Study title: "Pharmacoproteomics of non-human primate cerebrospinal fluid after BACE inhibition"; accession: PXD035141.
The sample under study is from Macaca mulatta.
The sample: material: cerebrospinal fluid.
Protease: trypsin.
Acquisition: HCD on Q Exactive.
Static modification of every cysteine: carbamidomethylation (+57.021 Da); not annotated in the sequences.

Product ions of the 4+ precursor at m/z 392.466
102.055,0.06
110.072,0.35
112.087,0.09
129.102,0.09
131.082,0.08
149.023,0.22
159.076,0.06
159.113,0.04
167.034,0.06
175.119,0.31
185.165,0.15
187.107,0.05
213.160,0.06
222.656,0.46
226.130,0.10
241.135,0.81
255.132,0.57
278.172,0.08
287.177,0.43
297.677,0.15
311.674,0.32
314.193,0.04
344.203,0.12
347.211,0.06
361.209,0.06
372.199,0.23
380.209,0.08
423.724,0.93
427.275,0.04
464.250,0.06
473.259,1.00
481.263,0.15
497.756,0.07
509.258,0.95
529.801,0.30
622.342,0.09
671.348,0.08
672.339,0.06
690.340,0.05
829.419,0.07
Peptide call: SRGAHLVSADELRR, 99%
PTMs: none
Chemical formula: C64H111N25O21
Calculated mass: 1565.8386 Da
Intensity explained: 83%
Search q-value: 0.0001
Measured neutral mass: 1565.835 Da
Residues the ladder does not order: S1-A4, A9-D10, L12-R13
Labelled peaks:
  102.055 imm(E)
  110.072 imm(H)
  112.087 imm(R-NH3)
  131.082 int. SA-CO
  159.076 int. SA
  159.113 int. VS-CO
  175.119 y1+
  185.165 int. LV-CO
  187.107 int. VS
  213.160 int. LV
  222.656 y3++
  226.130 b2-H2O+
  255.132 b5++
  278.172 y4-H2O++
  287.177 y4++
  311.674 b6++
  314.193 y2-NH3+
  344.203 a4+
  361.209 b7++
  372.199 b4+
  380.209 y6++
  423.724 y7++
  427.275 y3-NH3+
  464.250 y8-H2O++
  473.259 y8++
  481.263 a5+
  497.756 b10++
  509.258 b5+
  529.801 y9++
  622.342 b6+
  671.348 y5-NH3+
  829.419 y7-NH3+